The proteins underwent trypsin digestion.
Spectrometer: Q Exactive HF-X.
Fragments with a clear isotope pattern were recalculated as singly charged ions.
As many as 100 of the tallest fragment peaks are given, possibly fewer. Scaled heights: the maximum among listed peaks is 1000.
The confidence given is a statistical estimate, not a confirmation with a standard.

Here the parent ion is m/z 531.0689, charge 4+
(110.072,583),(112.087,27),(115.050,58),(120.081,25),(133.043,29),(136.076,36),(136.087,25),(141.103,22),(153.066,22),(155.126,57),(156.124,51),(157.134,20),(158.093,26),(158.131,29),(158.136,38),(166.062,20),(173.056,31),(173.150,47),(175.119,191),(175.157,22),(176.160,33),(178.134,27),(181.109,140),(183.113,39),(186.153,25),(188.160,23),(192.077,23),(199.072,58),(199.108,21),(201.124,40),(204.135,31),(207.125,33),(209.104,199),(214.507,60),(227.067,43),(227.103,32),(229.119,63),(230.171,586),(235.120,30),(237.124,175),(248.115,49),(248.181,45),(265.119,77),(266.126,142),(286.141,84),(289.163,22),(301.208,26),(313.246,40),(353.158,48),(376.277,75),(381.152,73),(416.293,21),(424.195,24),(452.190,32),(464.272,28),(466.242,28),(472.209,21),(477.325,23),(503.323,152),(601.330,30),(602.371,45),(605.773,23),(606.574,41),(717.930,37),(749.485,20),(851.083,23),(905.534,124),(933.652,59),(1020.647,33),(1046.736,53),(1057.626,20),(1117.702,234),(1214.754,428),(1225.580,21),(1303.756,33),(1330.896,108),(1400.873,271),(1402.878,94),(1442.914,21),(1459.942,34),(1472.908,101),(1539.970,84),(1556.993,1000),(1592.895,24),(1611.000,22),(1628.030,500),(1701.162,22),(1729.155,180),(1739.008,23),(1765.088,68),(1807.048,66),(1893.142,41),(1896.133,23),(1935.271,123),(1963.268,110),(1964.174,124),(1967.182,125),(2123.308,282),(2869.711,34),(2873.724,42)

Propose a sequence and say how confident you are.
LDGAHAPELTK(+229.16)K(+229.16)VQR (confidence 99%)

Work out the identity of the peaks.
110.072 [imm H], 112.087 [imm R-NH3], 158.093 [y1-NH3], 175.119 [y1], 201.124 [a2], 229.119 [b2], 230.171 [whole tag], 266.126 [int. GAH], 286.141 [b3], 381.152 [int. DGAH], 1330.896 [y7], 1442.914 [y8-NH3], 1459.942 [y8], 1539.970 [y9-NH3], 1556.993 [y9], 1611.000 [y10-NH3], 1628.030 [y10], 1765.088 [y11], 1893.142 [y13]

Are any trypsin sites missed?
It contains 2, located after K11 and K12.

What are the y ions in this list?
y1, y7, y8, y9, y10, y11 and y13.

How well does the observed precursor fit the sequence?
The calculated m/z comes out at 531.0691, for an error of -0.3 ppm.